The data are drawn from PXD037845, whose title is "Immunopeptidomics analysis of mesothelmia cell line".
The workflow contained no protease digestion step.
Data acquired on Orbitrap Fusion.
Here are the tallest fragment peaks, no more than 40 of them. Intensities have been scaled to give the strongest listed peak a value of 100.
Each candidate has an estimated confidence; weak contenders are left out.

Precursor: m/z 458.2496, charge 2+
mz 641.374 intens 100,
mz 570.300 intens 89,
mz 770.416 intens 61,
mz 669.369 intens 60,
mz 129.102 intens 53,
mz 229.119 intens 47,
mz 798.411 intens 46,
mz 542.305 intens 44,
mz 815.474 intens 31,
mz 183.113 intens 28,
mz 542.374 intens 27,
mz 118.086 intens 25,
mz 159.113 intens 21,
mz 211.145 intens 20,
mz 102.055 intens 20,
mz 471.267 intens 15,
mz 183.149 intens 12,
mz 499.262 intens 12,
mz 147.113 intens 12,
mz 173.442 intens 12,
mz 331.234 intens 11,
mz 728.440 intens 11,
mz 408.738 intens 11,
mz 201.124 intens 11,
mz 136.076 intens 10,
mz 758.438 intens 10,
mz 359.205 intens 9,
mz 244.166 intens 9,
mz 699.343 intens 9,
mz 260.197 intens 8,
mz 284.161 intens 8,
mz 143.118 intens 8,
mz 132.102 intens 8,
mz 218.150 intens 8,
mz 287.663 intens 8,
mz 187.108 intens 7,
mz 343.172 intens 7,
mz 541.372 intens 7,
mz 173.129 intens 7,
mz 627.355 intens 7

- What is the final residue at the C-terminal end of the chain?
  Valine (V).

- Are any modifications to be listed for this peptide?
  No modifications to list.

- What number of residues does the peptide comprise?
  Residues: 9.

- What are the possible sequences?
  GERGVAVEV
Confidence in the match: 0.99

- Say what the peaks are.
  641.374 is a_7; 570.300 is b_6; 770.416 is a_8; 669.369 is b_7; 229.119 is y_2-H2O; 798.411 is b_8; 542.305 is a_6; 118.086 is y_1; 102.055 is immonium E; 471.267 is a_5; 499.262 is b_5; 343.172 is b_3